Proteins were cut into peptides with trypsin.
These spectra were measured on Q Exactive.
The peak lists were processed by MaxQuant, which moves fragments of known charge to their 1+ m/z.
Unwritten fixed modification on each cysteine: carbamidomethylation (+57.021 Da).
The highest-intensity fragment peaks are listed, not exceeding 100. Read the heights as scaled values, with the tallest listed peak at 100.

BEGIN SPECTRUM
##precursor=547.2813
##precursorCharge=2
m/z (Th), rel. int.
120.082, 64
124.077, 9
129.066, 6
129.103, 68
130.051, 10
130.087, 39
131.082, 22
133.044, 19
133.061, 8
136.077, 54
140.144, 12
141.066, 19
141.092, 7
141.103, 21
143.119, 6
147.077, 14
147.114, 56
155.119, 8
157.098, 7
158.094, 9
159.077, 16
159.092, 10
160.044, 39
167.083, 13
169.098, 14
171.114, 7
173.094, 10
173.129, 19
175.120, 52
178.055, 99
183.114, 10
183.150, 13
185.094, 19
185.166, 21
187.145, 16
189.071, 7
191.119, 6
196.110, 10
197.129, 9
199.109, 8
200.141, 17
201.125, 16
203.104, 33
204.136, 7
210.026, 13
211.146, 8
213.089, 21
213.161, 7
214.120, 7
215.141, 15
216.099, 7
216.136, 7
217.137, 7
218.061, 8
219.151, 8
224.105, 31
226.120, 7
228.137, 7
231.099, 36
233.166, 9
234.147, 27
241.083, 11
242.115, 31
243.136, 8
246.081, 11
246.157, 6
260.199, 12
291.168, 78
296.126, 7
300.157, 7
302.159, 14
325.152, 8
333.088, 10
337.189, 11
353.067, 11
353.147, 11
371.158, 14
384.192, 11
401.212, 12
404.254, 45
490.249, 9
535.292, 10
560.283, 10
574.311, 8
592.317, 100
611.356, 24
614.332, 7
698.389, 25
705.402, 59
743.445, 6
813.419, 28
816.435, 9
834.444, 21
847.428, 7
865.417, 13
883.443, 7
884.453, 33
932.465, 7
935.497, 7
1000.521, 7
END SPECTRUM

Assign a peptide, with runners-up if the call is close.
GTTEIGMIGSK
Assignment confidence: 99%
Alternative assignments: none

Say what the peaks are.
147.11 = y1 +K, 234.15 = y2 +S, 291.17 = y3 +G, 404.25 = y4 +I, 535.29 = y5 +M, 592.32 = y6 +G, 705.40 = y7 +I, 834.44 = y8 +E, 935.50 = y9 +T, 159.08 = b2 +GT, 129.10 = y1-H2O, 130.09 = y1-NH3, 216.14 = y2-H2O, 574.31 = y6-H2O, 816.44 = y8-H2O, 141.07 = b2-H2O, 242.12 = b3-H2O, 371.16 = b4-H2O, 131.08 = a2, 300.16 = int EIG

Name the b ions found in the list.
b2.

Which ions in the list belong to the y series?
y1, y2, y3, y4, y5, y6, y7, y8 and y9.